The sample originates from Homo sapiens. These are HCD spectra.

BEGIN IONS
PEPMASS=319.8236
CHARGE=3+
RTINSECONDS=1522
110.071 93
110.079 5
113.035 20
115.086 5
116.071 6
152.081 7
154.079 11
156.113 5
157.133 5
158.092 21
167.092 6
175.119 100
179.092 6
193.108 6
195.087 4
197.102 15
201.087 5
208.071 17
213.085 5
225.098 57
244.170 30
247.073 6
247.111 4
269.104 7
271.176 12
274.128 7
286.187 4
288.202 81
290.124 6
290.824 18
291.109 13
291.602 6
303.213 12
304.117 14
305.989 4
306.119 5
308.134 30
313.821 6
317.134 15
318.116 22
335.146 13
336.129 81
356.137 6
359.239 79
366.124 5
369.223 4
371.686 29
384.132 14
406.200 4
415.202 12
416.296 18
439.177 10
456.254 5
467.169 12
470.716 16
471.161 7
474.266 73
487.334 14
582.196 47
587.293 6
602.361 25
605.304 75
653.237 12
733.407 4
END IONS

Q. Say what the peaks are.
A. 175.119 y1, 288.202 y2, 359.239 y3, 474.266 y4, 605.304 y5, 371.686 y6++, 415.202 y7++, 158.092 y1-NH3, 271.176 y2-NH3, 456.254 y4-H2O, 587.293 y5-H2O, 406.200 y7-H2O++, 335.146 b3-H2O, 336.129 b3-NH3, 467.169 b4-NH3, 582.196 b5-NH3, 291.109 b5-H2O++, 291.602 b5-NH3++, 653.237 b6-NH3, 313.821 parent-H2O+++, 197.102 internal SH-CO, 225.098 internal SH, 247.073 internal MD, 269.104 internal HM, 356.137 internal SHM, 384.132 internal HMD, 471.161 internal SHMD, 110.071 H immonium

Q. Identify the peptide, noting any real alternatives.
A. QSHMDALR, 99%

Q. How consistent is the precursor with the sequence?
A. From the calculated m/z, 319.8239, an error of -0.9 ppm follows.

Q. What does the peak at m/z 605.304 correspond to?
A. m/z 605.304 is y5: the last 5 residues (MDALR), charge 1+.